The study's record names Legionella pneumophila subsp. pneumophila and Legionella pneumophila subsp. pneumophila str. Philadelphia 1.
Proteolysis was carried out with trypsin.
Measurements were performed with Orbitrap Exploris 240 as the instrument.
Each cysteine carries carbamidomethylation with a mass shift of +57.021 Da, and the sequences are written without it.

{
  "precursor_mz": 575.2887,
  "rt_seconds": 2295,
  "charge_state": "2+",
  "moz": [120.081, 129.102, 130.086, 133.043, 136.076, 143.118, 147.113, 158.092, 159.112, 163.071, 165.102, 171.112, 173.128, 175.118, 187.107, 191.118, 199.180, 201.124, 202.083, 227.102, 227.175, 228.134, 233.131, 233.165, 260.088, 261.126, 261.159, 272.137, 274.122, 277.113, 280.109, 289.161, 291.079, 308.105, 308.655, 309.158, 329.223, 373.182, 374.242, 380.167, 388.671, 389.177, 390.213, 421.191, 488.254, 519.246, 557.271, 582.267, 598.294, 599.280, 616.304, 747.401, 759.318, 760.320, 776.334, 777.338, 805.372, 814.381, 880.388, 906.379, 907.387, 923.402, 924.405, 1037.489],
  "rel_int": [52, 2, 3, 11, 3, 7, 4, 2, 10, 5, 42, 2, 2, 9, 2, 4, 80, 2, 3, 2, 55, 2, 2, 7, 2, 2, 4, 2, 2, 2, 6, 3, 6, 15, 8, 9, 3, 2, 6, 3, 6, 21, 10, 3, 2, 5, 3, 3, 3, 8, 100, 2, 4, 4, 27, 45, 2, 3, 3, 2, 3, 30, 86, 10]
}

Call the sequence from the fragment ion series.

Neutral mass 1148.563 Da (precursor m/z 575.2887, 2+).

We read the y series from the C-terminus, starting from water plus a proton (19.018):
y1 175.118: +156.100 = R
y2 289.161: +114.043 = N
y3 390.213: +101.052 = T
y4 519.246: +129.033 = E
y5 616.304: +97.058 = P
y6 776.334: +160.030 = C(+57.02)
y7 923.402: +147.068 = F
What is left from the last y ion to MH+: 226.17 = perhaps L/I + L/I

Reading the b ions from the N-terminus, with a proton (1.007) as the start:
b2 227.175: +226.168 = perhaps L/I + L/I
b3 374.242: +147.067 = F

That gives [226.168 Da]FCPETNR; these steps do not settle the rest.

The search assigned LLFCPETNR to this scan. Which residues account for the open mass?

226.168 Da is LL, whose residues add up to 226.168.
Its calculated mass is 1148.565 Da, and the precursor gives 1148.563.

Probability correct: 0.99
Matched peaks: Imm-F at 120.08; Imm-C(cam) at 133.04; y1-NH3 at 158.09; y1 at 175.12; a2 at 199.18; internal PE at 227.10; b2 at 227.18; internal LF-CO at 233.17; internal LF at 261.16; y2-NH3 at 272.14; internal FC-CO at 280.11; y2 at 289.16; internal FC at 308.11; y5++ at 308.66; y3-NH3 at 373.18; b3 at 374.24; y6++ at 388.67; y3 at 390.21; internal LFC at 421.19; y4 at 519.25; y5-H2O at 598.29; y5-NH3 at 599.28; y5 at 616.30; y6 at 776.33; y7-NH3 at 906.38; y7 at 923.40